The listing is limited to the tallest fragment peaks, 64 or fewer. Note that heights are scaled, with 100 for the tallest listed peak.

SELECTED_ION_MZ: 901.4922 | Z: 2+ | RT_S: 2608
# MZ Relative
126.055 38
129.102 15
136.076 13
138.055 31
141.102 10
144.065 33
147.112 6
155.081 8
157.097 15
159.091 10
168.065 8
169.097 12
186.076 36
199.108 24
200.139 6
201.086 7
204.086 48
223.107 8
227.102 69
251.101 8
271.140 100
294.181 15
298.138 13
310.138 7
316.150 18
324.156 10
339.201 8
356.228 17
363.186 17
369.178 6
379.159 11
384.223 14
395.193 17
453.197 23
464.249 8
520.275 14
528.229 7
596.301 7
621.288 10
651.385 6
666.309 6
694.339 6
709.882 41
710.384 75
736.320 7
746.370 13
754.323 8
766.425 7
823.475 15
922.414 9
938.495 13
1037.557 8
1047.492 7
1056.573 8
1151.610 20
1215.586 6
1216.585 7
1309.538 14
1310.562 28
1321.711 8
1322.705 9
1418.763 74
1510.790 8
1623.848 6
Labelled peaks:
m/z 129.102: a2
m/z 147.112: y1
m/z 157.097: b2
m/z 271.140: b3
m/z 356.228: a4
m/z 363.186: y3
m/z 384.223: b4
m/z 464.249: b5-NH3
m/z 596.301: y5-NH3
m/z 651.385: b7
m/z 709.882: y13²⁺
m/z 710.384: y6
m/z 766.425: y14²⁺
m/z 823.475: y7
m/z 938.495: y8
m/z 1037.557: y9
m/z 1151.610: y10
m/z 1321.711: y12
m/z 1322.705: y12 isotope
m/z 1418.763: y13
Best hit: GVNLPGINVDLPHISEK, 99%
PTMs: none; Elemental formula: C80H132N22O25; Monoisotopic mass: 1800.9734 Da; Error: -2.0 ppm; Backbone bonds with an ion: 11 of 16; Precursor neutral mass: 1800.970 Da; Order not shown by the fragments: G1-V2, G6-I7, P12-I14, S15-E16

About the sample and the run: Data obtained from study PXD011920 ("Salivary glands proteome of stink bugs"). Sample details: material: salivary glands (mature females); extract: soluble protein, trypsin digest. The proteins had been digested by trypsin. Analysis was carried out on Q Exactive Plus.